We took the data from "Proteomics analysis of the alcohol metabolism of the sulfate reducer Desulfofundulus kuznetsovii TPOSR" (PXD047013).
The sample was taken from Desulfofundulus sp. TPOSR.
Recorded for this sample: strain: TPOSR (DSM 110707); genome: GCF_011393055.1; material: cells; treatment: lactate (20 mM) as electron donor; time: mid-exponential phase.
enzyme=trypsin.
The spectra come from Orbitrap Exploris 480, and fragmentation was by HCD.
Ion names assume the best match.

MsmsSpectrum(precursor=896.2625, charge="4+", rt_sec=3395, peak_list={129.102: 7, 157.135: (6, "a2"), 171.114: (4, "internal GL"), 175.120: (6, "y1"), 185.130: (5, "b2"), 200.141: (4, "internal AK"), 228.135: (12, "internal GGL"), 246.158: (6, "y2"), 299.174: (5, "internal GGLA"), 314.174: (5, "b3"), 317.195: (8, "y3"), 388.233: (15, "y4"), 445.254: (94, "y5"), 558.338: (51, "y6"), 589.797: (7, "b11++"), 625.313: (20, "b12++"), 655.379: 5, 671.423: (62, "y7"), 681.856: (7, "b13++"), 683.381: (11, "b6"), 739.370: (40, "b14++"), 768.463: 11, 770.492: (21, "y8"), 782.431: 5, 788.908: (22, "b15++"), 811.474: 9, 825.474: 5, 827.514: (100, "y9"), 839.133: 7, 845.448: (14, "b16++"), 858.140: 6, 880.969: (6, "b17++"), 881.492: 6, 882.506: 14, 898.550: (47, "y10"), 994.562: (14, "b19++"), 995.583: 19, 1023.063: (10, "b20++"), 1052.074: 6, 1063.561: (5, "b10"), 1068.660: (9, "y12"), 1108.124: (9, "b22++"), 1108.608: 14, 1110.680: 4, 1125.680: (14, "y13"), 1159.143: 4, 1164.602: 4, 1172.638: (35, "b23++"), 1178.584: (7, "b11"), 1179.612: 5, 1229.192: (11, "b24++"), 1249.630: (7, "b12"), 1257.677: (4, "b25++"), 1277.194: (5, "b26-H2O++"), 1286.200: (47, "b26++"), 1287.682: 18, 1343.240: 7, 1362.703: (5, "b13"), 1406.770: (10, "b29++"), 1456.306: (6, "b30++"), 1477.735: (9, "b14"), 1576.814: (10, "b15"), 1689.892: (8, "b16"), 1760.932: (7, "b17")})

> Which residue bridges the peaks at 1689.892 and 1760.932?
The interval measures 71.040 and matches alanine (A), residue mass 71.037.

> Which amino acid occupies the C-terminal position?
Arginine, R.

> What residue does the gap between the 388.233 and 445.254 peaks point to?
Observed difference: 57.021. Matching residue: glycine (G). Residue mass: 57.021.

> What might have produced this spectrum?
#1 ALEVNRPDPADALDVLAKVGGLEIGGLAGVILGAAAR (prob. 0.99)

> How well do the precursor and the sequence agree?
The theoretical m/z is 896.2558, which gives an error of +7.5 ppm.

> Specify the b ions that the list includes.
b2, b3, b6, b10, b11, b12, b13, b14, b15, b16, b17, b19, b20, b22, b23, b24, b25, b26, b29 and b30.

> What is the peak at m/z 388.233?
It is y4 at m/z 388.233: the last 4 residues (AAAR), charge 1+.

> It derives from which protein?
Nicotinate-nucleotide--dimethylbenzimidazole phosphoribosyltransferase (cobT, A0A1M6EZJ1, Desulfofundulus thermosubterraneus), residues 219 to 255.